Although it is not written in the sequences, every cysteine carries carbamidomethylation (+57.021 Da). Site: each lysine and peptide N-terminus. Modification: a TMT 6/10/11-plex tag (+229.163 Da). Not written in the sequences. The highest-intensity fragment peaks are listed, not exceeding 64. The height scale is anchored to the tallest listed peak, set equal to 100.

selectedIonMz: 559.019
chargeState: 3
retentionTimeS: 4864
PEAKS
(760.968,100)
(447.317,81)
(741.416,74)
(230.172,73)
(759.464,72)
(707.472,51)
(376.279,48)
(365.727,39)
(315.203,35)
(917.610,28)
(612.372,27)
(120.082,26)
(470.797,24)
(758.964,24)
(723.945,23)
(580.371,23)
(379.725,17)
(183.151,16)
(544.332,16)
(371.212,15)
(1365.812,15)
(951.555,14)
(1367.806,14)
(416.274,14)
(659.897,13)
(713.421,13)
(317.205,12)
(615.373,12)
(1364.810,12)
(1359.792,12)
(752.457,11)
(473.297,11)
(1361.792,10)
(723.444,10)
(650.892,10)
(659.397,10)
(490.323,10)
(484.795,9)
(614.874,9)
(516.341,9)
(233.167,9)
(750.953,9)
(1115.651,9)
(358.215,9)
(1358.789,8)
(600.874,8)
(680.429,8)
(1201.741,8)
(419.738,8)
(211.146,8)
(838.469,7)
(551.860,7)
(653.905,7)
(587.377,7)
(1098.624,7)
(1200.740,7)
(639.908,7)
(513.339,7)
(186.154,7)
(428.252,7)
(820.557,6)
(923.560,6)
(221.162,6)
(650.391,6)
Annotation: y1+ 376.279, y2+ 447.317, y4+ 707.472, y5+ 820.557, y6+ 917.610, b1+ 317.205, b2+ 416.274, b3+ 473.297, b4++ 315.203, b5++ 379.725, b6++ 428.252, b7++ 484.795, b8+ 1115.651, b9++ 614.874, b10++ 650.391, b4-NH3+ 612.372, b5-NH3+ 741.416, b5-NH3++ 371.212, b6-NH3+ 838.469, b6-NH3++ 419.738, b7-NH3+ 951.555, b8-NH3+ 1098.624, internal-PI-CO 183.151, internal-PI 211.146, internal-PIF 358.215, F immonium 120.082, tag ion 230.172, b9++ isotope 615.373
Potential peptides:
1. SVGREPIFIAK: 99%
PTMs: only the fixed ones; Backbone bonds with an ion: 10 of 10; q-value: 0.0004; From protein: Glutamate-1-semialdehyde 2,1-aminomutase (hemL, B8G2L6); Taxon: Desulfitobacterium hafniense

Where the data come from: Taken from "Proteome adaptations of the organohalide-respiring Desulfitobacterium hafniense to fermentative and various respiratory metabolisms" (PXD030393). Species: Desulfitobacterium hafniense DCB-2. Conditions of this sample: strain: DCB-2; material: cells; extract: OFF-Gel peptide fraction; fraction: 12. The digest was prepared with trypsin. Note that the data were acquired on Orbitrap Fusion Lumos with HCD fragmentation.